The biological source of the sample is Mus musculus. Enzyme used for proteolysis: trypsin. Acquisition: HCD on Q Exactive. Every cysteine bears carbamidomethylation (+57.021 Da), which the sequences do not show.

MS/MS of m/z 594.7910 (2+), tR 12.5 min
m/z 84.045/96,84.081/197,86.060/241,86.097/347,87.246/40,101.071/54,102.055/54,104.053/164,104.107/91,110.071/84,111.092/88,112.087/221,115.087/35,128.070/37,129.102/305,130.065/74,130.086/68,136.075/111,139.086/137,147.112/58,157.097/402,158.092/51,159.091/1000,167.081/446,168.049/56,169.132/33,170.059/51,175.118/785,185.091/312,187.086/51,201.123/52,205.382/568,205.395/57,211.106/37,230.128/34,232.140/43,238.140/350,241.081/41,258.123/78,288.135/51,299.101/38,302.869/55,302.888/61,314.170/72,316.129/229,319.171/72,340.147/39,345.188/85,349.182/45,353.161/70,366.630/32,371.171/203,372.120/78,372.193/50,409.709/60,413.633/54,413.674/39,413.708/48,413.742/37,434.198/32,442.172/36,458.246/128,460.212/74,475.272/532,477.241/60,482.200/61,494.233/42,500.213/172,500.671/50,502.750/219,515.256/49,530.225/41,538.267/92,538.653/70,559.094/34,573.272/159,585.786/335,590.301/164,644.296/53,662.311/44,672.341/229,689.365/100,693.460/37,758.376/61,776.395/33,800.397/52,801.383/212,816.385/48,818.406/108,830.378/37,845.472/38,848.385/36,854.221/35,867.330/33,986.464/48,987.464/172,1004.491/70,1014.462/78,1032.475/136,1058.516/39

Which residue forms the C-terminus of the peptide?
Arginine, R.

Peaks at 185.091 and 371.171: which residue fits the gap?
The step is 186.080; tryptophan (W) has residue mass 186.079 and matches it.

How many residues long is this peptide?
10 residues in total.

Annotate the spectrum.
* 84.045 = immonium E-H2O
* 86.060 = a1
* 102.055 = immonium E
* 112.087 = immonium R-NH3
* 157.097 = a2
* 158.092 = y1-NH3
* 159.091 = immonium W
* 167.081 = b2-H2O
* 175.118 = y1
* 185.091 = b2
* 230.128 = AW-CO internal
* 258.123 = AW internal
* 288.135 = WE-CO internal
* 316.129 = WE internal
* 345.188 = y6 2+
* 353.161 = b3-H2O
* 371.171 = b3
* 409.709 = y7 2+
* 458.246 = y4-NH3
* 475.272 = y4
* 482.200 = b4-H2O
* 494.233 = y8-NH3 2+
* 500.213 = b4
* 502.750 = y8 2+
* 530.225 = WEVD internal
* 538.267 = y9 2+
* 573.272 = y5-NH3
* 585.786 = parent-H2O 2+
* 590.301 = y5
* 672.341 = y6-NH3
* 689.365 = y6
* 800.397 = y7-H2O
* 801.383 = y7-NH3
* 818.406 = y7
* 986.464 = a9
* 987.464 = y8-NH3
* 1004.491 = y8
* 1014.462 = b9

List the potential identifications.
[Acetyl]-AAWEVDSGRR [85%]

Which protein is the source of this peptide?
Medium-chain specific acyl-CoA dehydrogenase, mitochondrial (Acadm, P45952), residues 340 to 349.

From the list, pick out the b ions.
b2, b3, b4 and b9.

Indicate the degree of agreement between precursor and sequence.
Referenced to the computed m/z of 594.7914, the error is -0.7 ppm.

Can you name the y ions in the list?
y1, y4, y5, y6, y7, y8 and y9.